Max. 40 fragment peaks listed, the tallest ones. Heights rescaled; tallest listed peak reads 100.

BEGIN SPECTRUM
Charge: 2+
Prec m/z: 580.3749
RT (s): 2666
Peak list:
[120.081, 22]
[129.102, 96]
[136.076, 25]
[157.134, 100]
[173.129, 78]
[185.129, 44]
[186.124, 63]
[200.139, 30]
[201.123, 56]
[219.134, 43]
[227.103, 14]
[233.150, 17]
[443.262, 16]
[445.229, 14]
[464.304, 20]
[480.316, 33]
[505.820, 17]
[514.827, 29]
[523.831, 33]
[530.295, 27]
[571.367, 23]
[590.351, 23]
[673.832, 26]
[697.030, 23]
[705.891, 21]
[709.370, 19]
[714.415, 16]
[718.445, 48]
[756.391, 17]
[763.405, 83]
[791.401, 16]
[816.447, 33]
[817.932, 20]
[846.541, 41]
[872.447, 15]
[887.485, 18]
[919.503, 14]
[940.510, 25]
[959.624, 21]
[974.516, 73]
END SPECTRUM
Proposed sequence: SLIKKGKATTI
Confidence: confident
PTMs: none
Chemical formula: C52H98N14O15
Theoretical neutral mass: 1158.7336 Da
Explained intensity: 30%
Bonds covered: 6 of 10
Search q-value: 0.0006
Observed mass: 1158.735 Da
Identified fragments: 173.129 a2 | 201.123 b2 | 233.150 y2 | 464.304 b9++ | 480.316 y9++ | 505.820 b10-H2O++ | 514.827 b10++ | 571.367 p-H2O++ | 590.351 y6 | 718.445 y7 | 846.541 y8 | 959.624 y9
Further peaks fit a co-eluting peptide: ALSAGKVSPETV (2+), giving 185.129 b2 | 219.134 y2 | 445.229 y4 | 714.415 b8 | 816.447 y8 | 887.485 y9 | 940.510 b10 | 974.516 y10

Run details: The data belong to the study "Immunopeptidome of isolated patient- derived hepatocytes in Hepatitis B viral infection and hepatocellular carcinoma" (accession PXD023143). The origin of the sample is Homo sapiens. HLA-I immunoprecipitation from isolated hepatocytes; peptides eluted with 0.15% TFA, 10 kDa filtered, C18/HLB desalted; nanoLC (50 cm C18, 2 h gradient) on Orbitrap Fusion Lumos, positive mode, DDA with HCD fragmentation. Recorded for this sample: extract: HLA-I bound peptides (immunoprecipitation). The peptides went into the measurement without being digested by a protease. Recorded with HCD fragmentation (instrument: Orbitrap Fusion Lumos).